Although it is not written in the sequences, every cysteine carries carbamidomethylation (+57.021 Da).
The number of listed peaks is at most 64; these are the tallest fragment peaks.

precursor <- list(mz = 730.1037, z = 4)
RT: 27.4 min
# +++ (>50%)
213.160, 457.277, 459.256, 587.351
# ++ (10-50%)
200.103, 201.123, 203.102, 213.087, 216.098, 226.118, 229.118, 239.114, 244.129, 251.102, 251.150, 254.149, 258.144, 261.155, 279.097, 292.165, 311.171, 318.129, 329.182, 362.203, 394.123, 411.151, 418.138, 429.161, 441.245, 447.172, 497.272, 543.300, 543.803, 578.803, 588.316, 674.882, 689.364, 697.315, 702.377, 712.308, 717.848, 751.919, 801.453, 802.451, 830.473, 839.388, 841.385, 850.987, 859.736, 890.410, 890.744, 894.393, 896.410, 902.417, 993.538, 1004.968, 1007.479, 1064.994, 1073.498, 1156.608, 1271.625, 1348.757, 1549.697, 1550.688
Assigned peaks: y3 362.20; y4 459.26; y5 587.35; y6 702.38; y7 830.47; y8 993.54; y8++ 497.27; y9 1156.61; y9++ 578.80; y10 1271.63; y11++ 717.85; y16++ 1004.97; y17++ 1073.50; y22+++ 902.42; b2 213.16; y2-NH3 258.14; y4-H2O 441.25; y17-NH3++ 1064.99; int VE-CO 201.12; int TT 203.10; int TN 216.10; int VE 229.12; int HT 239.11; int KD 244.13; int DY-CO 251.10; int IH 251.15; int DY 279.10; int YK 292.17; int TNL-H2O 311.17; int TTD 318.13; int TNL 329.18; int DYD 394.12; int ETTD 447.17
First choice: IVETTDIHTNLMDYDYYKDKPSQK
How sure: 99%
PTMs: none; Precursor mass error: +0.2 ppm; Share of listed intensity explained: 57%; Bond coverage: 12 of 23; Taxon: Aliivibrio salmonicida

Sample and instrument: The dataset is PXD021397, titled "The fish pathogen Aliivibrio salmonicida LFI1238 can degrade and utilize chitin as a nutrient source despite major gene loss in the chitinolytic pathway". Sample organism: Aliivibrio salmonicida LFI1238. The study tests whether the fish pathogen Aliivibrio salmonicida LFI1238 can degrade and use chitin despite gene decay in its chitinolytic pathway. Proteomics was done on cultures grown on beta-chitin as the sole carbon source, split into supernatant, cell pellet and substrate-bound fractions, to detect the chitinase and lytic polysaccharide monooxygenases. Sample conditions: strain: LFI1238; medium: minimal medium with 1% beta-chitin as sole carbon source; time: mid-exponential phase. The sample was digested using trypsin. Data were collected with HCD fragmentation on Q Exactive.